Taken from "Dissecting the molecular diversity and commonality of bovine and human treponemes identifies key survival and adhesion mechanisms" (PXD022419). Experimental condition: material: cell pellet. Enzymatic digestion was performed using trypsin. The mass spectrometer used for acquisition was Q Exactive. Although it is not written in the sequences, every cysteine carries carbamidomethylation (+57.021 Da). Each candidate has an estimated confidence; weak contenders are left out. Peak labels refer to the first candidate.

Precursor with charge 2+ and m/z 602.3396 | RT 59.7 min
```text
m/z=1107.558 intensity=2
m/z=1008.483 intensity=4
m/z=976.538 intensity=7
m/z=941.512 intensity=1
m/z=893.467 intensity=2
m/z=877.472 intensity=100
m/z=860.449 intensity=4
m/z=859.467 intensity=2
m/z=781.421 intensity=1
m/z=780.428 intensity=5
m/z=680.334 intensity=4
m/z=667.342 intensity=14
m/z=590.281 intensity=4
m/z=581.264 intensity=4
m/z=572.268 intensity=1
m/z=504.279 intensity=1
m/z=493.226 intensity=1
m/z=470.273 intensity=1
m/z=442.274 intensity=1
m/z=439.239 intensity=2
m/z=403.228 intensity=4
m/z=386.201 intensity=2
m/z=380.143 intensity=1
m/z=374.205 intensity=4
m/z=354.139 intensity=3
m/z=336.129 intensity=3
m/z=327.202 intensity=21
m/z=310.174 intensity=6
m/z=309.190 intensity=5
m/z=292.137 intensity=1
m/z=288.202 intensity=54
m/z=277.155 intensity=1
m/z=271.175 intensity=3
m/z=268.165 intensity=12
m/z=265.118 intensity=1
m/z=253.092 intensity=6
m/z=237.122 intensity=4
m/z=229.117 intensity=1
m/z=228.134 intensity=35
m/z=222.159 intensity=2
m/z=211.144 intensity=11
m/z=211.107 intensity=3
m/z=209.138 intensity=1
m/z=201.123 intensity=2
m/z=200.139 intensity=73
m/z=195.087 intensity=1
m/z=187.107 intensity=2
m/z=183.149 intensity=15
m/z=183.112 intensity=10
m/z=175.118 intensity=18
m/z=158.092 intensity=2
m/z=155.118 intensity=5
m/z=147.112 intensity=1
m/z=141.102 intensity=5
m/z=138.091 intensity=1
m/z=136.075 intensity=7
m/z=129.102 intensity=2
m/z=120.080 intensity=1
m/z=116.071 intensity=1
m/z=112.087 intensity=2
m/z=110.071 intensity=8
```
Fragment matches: y1 +R = 175.12; y2 +L = 288.20; y3 +D = 403.23; y4 +T = 504.28; y5 +Y = 667.34; y6 +L = 780.43; y7 +P = 877.47; y7^2+ = 439.24; y8 +V = 976.54; b2 +NL = 228.13; b3 +V = 327.20; y1-17 = 158.09; y2-17 = 271.18; y3-17 = 386.20; y7-18 = 859.47; y7-17 = 860.45; b2-17 = 211.11; b3-18 = 309.19; b3-17 = 310.17; a2 = 200.14; internal PL-28 = 183.15; internal DL-28 = 201.12; internal PL = 211.14; internal DL = 229.12; internal YT-28 = 237.12; internal YT = 265.12; internal LY = 277.16; internal PLY = 374.21; internal YTD = 380.14; internal LYTD = 493.23; internal PLYTD = 590.28; immonium R-17 = 112.09; immonium Y = 136.08
Sequence: NLVPLYTDLR
Estimated confidence: 99%
Chemical formula: C55H90N14O16
Precursor mass error: -1.1 ppm
Intensity explained: 82%
Cleavages seen: 8 of 9
Source protein: Uncharacterized protein (HMPREF9195_01499, A0AA87TEI0)
Precursor neutral mass: 1202.665 Da
Residues whose order the peaks leave open: N1-L2
Likely also present: DHTINVIDTPGHVDFTIEVER (4+), giving b2 = 253.09; b3 = 354.14; b5 = 581.26; b6 = 680.33; y7 = 893.47; y9 = 1107.56